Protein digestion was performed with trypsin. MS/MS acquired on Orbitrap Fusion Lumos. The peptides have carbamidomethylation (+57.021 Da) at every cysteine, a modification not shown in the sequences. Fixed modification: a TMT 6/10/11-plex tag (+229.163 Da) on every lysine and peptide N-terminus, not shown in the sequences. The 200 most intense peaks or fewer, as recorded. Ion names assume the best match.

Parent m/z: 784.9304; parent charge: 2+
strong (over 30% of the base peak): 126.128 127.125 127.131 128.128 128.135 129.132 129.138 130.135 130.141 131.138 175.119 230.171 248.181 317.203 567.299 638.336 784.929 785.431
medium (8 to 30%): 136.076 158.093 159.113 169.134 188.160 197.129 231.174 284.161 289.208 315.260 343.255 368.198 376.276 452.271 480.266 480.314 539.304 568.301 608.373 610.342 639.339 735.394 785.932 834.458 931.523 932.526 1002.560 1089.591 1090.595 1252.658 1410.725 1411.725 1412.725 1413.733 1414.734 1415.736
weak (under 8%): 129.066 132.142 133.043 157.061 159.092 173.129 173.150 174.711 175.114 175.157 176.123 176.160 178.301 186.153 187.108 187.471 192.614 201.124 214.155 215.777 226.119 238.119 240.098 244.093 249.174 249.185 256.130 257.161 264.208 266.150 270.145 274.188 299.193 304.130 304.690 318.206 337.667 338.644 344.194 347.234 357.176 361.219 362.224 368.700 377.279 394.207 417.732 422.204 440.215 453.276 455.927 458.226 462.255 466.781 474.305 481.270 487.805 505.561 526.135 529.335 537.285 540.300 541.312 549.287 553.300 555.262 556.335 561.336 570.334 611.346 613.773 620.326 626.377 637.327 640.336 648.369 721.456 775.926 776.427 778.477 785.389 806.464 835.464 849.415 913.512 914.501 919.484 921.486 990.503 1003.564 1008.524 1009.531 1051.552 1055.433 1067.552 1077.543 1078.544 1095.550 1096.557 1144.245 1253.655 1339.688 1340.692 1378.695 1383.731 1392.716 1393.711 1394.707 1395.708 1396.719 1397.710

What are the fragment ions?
{"126.128": "tag reporter", "127.125": "tag reporter", "127.131": "tag reporter", "128.128": "tag reporter", "128.135": "tag reporter", "129.132": "tag reporter", "129.138": "tag reporter", "130.135": "tag reporter", "130.141": "tag reporter", "131.138": "tag reporter", "132.142": "tag reporter 13C", "136.076": "Imm-Y", "158.093": "y1-NH3", "159.113": "internal VS-CO", "169.134": "internal PV-CO", "173.129": "internal SL-CO", "175.119": "y1", "176.123": "y1 13C", "187.108": "internal VS", "197.129": "internal PV", "201.124": "internal SL", "230.171": "tag ion", "231.174": "tag ion 13C", "238.119": "internal SAP-H2O", "256.130": "internal SAP", "257.161": "y2-NH3", "266.150": "internal PVS-H2O", "274.188": "y2", "284.161": "internal PVS", "289.208": "a1", "317.203": "b1", "318.206": "b1 13C", "344.194": "y3-NH3", "361.219": "y3", "452.271": "a2", "453.276": "a2 13C", "458.226": "internal PVSSS", "462.255": "b2-H2O", "474.305": "y4", "480.266": "b2", "481.270": "b2 13C", "539.304": "a3", "549.287": "b3-H2O", "561.336": "y5", "567.299": "b3", "568.301": "b3 13C", "610.342": "a4", "611.346": "a4 13C", "620.326": "b4-H2O", "638.336": "b4", "639.339": "b4 13C", "648.369": "y6", "735.394": "b5", "775.926": "parent-H2O++", "776.427": "parent-H2O++ 13C", "784.929": "parent++", "785.431": "parent++ 13C", "785.932": "parent++ 13C2", "806.464": "a6", "834.458": "b6", "835.464": "b6 13C", "913.512": "y9-H2O", "914.501": "y9-NH3", "921.486": "b7", "931.523": "y9", "932.526": "y9 13C", "990.503": "b8-H2O", "1002.560": "y10", "1003.564": "y10 13C", "1008.524": "b8", "1009.531": "b8 13C", "1067.552": "a9", "1077.543": "b9-H2O", "1078.544": "b9-H2O 13C", "1089.591": "y11", "1090.595": "y11 13C", "1095.550": "b9", "1096.557": "b9 13C", "1252.658": "y12", "1253.655": "y12 13C"}

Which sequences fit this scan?
SYSAPVSSSLSVR
P(correct): 0.99

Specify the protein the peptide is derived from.
Neurofilament light polypeptide (Nefl, P08551), residues 42 to 54.

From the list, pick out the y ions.
y1, y2, y3, y4, y5, y6, y9, y10, y11 and y12.

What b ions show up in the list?
b1, b2, b3, b4, b5, b6, b7, b8 and b9.